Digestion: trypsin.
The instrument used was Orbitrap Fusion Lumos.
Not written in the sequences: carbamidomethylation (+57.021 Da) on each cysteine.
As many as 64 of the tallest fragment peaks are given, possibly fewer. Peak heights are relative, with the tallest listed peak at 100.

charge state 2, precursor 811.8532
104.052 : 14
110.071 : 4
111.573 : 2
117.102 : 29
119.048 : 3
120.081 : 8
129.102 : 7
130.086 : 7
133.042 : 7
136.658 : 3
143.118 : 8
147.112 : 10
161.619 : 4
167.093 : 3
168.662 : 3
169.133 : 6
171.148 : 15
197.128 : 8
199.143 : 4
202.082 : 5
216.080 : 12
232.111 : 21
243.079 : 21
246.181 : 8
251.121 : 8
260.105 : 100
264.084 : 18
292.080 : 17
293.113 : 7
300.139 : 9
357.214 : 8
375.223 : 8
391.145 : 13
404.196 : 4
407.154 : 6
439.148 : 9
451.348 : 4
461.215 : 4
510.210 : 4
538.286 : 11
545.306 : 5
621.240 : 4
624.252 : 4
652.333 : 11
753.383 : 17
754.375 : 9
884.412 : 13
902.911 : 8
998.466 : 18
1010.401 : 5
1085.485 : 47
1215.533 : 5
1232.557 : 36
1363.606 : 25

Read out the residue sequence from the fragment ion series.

Precursor record: m/z 811.8532 | charge 2+ | neutral mass 1621.692 Da.

y series, C-terminal end first, starting from the mass of water plus a proton (19.018):
y1 147.112: +128.094 = K
y2 246.181: +99.069 = V
y3 375.223: +129.042 = E
y4 538.286: +163.063 = Y
y5 652.333: +114.047 = N
y6 753.383: +101.050 = T
y7 884.412: +131.029 = M
y8 998.466: +114.054 = N
y9 1085.485: +87.019 = S
y10 1232.557: +147.072 = F
y11 1363.606: +131.049 = M
Last y -> MH+ (whole peptide): 259.09 = tentatively C(+57.02) + V, or M + Q, order unknown

b series (read from the N-terminus; start 1.007, a proton):
b2 260.105: +259.098 = tentatively C(+57.02) + V, or M + Q, order unknown
b3 391.145: +131.040 = M

Together the steps give [259.098]MFSNMTNYEVK, with each open stretch written as its mass.

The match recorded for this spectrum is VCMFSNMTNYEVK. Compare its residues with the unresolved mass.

The gap of 259.098 is VC(+57.02), calculated 259.099.
The whole peptide comes to 1621.694 Da, against 1621.692 measured.

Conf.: very strong, 99%
Fragment ions:
ion	m/z
b2	260.105
y9	1085.485
y10	1232.557
y11	1363.606
a2	232.111
y8	998.466
internal-CM-CO	264.084
y6	753.383
internal-CM	292.080
imm(M)	104.052
y7	884.412
b3	391.145
y5	652.333
y4	538.286
y1	147.112
internal-CMF	439.148
y2	246.181
imm(F)	120.081
y3	375.223
y3-H2O	357.214
y1-H2O	129.102
imm(C(cam))	133.042
internal-YE	293.113
y1-NH3	130.086
internal-NYE	407.154
internal-SN	202.082
y10-NH3	1215.533